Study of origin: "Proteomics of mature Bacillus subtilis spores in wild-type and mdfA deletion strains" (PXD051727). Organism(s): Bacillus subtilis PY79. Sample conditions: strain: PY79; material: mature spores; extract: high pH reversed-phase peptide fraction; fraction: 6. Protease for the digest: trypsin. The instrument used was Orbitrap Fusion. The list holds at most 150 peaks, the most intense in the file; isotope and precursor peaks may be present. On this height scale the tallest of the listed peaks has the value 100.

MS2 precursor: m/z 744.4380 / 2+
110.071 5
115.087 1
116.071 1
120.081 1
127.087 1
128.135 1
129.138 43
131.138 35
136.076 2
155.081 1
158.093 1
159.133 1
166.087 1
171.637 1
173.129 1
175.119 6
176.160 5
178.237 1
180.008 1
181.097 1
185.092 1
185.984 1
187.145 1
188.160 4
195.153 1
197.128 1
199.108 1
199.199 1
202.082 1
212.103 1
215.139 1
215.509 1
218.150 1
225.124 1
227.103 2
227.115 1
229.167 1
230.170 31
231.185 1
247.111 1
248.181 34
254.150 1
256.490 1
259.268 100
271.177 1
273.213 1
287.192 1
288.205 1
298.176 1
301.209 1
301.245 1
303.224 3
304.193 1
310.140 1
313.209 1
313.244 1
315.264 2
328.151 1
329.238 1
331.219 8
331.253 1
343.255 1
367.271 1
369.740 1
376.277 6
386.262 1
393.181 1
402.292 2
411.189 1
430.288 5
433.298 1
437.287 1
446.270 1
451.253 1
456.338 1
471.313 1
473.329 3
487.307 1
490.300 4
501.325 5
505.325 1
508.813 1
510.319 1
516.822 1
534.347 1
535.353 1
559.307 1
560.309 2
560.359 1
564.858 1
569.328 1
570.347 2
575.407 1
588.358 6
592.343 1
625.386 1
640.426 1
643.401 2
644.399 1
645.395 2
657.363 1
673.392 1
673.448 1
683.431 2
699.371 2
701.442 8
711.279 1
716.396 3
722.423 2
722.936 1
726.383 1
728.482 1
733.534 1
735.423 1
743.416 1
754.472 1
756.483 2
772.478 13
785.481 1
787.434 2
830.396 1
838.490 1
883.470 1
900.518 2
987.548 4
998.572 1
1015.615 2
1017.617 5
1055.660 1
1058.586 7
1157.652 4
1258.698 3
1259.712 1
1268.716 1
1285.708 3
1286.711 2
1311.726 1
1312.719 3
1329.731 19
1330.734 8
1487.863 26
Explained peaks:
| m/z | ion |
|---|---|
| 175.12 | y1+ +R |
| 288.21 | y2+ +I |
| 490.30 | y4+ +TT |
| 716.40 | y6+ +PE |
| 787.43 | y7+ +A |
| 900.52 | y8+ +L |
| 987.55 | y9+ +S |
| 1058.59 | y10+ +A |
| 1157.65 | y11+ +V |
| 331.22 | b1+ +[TMT6plex]-T |
| 430.29 | b2+ +V |
| 501.33 | b3+ +A |
| 588.36 | b4+ +S |
| 701.44 | b5+ +L |
| 772.48 | b6+ +A |
| 998.57 | b8+ +PE |
| 158.09 | y1-NH3+ |
| 271.18 | y2-NH3+ |
| 699.37 | y6-NH3+ |
| 570.35 | b4-H2O+ |
| 683.43 | b5-H2O+ |
| 754.47 | b6-H2O+ |
| 303.22 | a1+ |
| 402.29 | a2+ |
| 473.33 | a3+ |
| 560.36 | a4+ |
| 673.45 | a5+ |
| 1487.86 | p+ |
| 310.14 | internal PET-H2O |
| 328.15 | internal PET |
| 230.17 | intact tag |
| 128.14 | reporter ion |
| 129.14 | reporter ion |
| 131.14 | reporter ion |
Best match: [TMT6plex]-TVASLAPETTIR
Probability correct: 0.99
Other possibilities: none found
Calculated monoisotopic mass: 1486.8558 Da; Explained intensity: 46%; Source protein: 4-hydroxy-tetrahydrodipicolinate synthase (dapA, Q04796); Order taken from the database: P7-E8